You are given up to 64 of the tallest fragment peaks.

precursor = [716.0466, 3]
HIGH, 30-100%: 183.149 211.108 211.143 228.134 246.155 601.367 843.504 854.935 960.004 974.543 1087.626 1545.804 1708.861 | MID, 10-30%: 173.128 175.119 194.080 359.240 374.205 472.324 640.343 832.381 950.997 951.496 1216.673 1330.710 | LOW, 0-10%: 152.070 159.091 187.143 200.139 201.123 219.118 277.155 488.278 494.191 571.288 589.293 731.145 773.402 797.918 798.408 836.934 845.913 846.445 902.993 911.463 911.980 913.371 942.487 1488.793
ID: VQPIYGGTNEIMK[GG]ELIAR (confident)
Modified residues: a diglycine remnant of ubiquitin on K13 | Formula: C94H156N26O29S | Theoretical neutral mass: 2145.1252 Da | Error: -3.4 ppm | Backbone bonds with an ion: 14 of 17 | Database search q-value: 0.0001 | Neutral mass: 2145.118 Da
Assigned peaks: 175.12 is y1, 183.15 is internal PI-CO, 200.14 is a2, 211.11 is b2-NH3, 211.14 is internal PI, 228.13 is b2, 246.16 is y2, 277.16 is internal IY, 359.24 is y3, 374.21 is internal PIY, 472.32 is y4, 589.29 is internal PIYGGT, 601.37 is y5, 640.34 is b6-H2O, 798.41 is b8-H2O, 843.50 is y6, 854.94 is y14++, 942.49 is b16-NH3++, 951.00 is b16++, 951.50 is y16-NH3++, 960.00 is y16++, 974.54 is y7, 1087.63 is y8, 1216.67 is y9, 1330.71 is y10, 1488.79 is y12, 1545.80 is y13, 1708.86 is y14

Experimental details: The sample analysed here came from Mus musculus. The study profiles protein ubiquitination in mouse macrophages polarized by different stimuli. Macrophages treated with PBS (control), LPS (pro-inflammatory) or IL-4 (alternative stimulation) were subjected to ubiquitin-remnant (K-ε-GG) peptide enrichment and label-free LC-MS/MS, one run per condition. The sample: material: macrophages; treatment: vehicle (PBS); extract: K-ε-GG ubiquitin remnant peptide enrichment. The protein sample was treated with trypsin for digestion. Which instrument and fragmentation? Q Exactive and HCD.